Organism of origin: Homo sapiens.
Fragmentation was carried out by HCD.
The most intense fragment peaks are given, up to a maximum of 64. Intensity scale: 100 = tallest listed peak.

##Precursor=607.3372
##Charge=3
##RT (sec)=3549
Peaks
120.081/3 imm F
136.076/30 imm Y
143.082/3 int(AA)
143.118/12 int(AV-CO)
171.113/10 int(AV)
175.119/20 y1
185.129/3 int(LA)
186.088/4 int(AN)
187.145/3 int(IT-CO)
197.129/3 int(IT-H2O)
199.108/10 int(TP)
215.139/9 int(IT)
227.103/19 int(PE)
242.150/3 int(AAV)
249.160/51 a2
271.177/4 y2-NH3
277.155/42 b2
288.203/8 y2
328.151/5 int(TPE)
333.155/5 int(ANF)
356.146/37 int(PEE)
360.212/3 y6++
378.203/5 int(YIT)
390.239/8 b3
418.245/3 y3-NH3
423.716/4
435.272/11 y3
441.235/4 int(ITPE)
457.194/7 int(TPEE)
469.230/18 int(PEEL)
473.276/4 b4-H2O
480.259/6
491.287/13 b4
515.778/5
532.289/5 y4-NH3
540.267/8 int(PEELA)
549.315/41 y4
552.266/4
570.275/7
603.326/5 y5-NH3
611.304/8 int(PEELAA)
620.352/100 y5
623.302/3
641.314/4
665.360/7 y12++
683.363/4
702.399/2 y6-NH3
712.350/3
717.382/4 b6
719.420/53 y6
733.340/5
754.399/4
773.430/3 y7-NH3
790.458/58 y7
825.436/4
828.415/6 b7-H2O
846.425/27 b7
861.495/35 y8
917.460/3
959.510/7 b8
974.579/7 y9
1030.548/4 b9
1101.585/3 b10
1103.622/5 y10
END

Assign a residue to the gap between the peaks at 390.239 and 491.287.
Spacing 101.048 -> threonine (T), residue mass 101.048.

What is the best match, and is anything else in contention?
{"IYITPEELAAVANFIR": 0.99}

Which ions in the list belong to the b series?
b2, b3, b4, b6, b7, b8, b9 and b10.

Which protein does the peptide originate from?
DDRGK domain-containing protein 1 (DDRGK1, Q96HY6), residues 269 to 284.

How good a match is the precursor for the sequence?
From the calculated m/z, 607.3366, an error of +1.0 ppm follows.